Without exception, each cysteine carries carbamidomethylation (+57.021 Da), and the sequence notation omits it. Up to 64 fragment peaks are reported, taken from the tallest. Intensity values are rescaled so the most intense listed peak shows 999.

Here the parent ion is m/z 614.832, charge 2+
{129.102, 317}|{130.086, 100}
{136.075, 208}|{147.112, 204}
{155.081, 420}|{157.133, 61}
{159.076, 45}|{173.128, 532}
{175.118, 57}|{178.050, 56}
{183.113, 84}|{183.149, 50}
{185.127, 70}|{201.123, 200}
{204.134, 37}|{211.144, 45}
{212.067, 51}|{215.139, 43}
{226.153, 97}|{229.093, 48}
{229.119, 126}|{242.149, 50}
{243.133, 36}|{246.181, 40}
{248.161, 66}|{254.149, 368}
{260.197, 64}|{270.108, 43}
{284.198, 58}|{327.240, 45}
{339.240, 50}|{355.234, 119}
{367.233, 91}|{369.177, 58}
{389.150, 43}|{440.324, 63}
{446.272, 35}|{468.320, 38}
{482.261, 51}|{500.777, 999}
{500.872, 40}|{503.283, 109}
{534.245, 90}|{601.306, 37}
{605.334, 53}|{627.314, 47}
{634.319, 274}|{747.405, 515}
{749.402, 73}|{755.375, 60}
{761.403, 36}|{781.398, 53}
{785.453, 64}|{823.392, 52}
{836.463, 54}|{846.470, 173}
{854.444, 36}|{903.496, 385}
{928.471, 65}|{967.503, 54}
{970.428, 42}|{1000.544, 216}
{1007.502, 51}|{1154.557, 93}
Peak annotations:
147.11  y1 +K
246.18  y2 +V
503.28  y4 +EQ
634.32  y5 +M
747.41  y6 +I
846.47  y7 +V
903.50  y8 +G
1000.54  y9 +P
500.78  y9++
229.12  b2 +LD
482.26  b5 +PGV
129.10  y1-H2O
130.09  y1-NH3
201.12  a2
155.08  int(PG)
254.15  int(PGV)
270.11  int(DPG)
367.23  int(PGVI)
369.18  int(DPGV)
389.15  int(MEQ)
627.31  int(PGVIME)
Best match: LDPGVIMEQVK
Confidence in the match: 99%
Calculated monoisotopic mass: 1227.6533 Da | Share of listed intensity explained: 61% | Bonds covered: 8 of 10 | Precursor neutral mass: 1227.649 Da | Order not shown by the fragments: L1-D2, E8-Q9

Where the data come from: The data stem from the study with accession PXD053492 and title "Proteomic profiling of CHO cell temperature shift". Sample origin: Cricetulus griseus. Recorded for this sample: strain: CHO-K1 (monoclonal antibody producing); material: cells; medium: SFM-II; treatment: temperature shift to 31 °C. For digestion, trypsin was used. Run on Orbitrap Eclipse, fragmented with HCD.